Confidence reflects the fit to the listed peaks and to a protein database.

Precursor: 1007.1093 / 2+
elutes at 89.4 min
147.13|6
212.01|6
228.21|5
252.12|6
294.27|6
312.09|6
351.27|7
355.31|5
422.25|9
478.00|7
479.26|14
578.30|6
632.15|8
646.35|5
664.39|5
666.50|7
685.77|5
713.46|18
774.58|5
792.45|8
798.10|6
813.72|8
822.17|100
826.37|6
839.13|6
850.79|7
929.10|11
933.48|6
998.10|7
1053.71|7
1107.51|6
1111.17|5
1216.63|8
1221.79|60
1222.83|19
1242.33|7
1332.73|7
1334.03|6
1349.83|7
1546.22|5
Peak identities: 147.13 = y1 +K | 713.46 = y7 | 1053.71 = y11 | 1221.79 = y13 +PA | 1349.83 = y14 +Q | 822.17 = y17++ +PPV | 664.39 = b7 | 792.45 = b8 +Q | 1332.73 = y14-NH3 | 666.50 = y14-H2O++ | 646.35 = b7-H2O | 774.58 = b8-H2O | 998.10 = parent-H2O++ | 1222.83 = y13 isotope
Candidates:
1) LTVGPPVQPAGAVLPLTLAAK: 90%
Formula: C94H161N23O25
Explained intensity: 59%
Bonds covered: 6 of 20
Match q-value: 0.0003
Measured neutral mass: 2012.204 Da
Residues the ladder does not order: L1-G4, P5-V7, P9-A10, G11-L14, P15-A20

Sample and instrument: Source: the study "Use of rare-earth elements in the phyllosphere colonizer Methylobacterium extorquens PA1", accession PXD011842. The sample was sourced from Methylorubrum extorquens PA1. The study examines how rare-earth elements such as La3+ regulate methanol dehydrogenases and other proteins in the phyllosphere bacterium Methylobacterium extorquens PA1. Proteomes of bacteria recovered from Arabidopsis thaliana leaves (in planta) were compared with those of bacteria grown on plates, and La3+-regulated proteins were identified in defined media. Recorded for this sample: strain: PA1; material: bacterial cells. The peptides result from digestion with trypsin. Precursors were fragmented using HCD; instrument: Orbitrap Fusion. MS2 resolution: low (0.5 m/z tolerance).